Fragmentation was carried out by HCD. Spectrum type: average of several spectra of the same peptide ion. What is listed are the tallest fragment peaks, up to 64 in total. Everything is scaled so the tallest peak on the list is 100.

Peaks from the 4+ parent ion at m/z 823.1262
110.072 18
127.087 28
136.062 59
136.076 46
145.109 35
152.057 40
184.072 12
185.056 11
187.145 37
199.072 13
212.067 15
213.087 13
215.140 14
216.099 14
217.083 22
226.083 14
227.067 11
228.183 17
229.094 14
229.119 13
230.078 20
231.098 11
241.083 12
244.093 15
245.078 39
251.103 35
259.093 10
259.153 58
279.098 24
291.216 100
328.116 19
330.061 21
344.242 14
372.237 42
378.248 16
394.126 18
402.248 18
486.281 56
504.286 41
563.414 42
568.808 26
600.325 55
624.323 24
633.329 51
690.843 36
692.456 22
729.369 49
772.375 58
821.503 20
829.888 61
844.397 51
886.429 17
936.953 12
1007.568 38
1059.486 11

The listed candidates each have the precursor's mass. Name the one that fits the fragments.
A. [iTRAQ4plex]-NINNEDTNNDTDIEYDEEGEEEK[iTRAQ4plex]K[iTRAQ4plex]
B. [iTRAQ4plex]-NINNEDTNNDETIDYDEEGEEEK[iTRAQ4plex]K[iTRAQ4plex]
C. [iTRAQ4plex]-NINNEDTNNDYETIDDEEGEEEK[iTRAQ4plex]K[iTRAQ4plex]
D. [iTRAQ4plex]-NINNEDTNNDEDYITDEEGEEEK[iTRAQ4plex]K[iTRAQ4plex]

Option B. Matched b and y fragment ions: 17 for A, 20 for B, 16 for C and 17 for D.

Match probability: 99%
Marked peaks:
291.22: y1
563.41: y2
692.46: y3
821.50: y4
1007.57: y6
504.29: y6^2
568.81: y7^2
633.33: y8^2
690.84: y9^2
772.38: y10^2
829.89: y11^2
886.43: y12^2
936.95: y13^2
259.15: b1
372.24: b2
486.28: b3
600.33: b4
729.37: b5
844.40: b6
1059.49: b8
402.25: y4-H2O^2
624.32: y8-H2O^2
344.24: a2
187.15: int. TI-CO
199.07: int. DT-H2O
213.09: int. ET-H2O
215.14: int. TI
216.10: int. TN
217.08: int. DT
226.08: int. NE-H2O
227.07: int. ED-H2O
229.09: int. NN
229.12: int. ID
230.08: int. ND
231.10: int. ET
241.08: int. EE-H2O
244.09: int. NE
245.08: int. ED
251.10: int. DY-CO
259.09: int. EE
279.10: int. DY
394.13: int. DYD
136.08: imm. Y
145.11: intact tag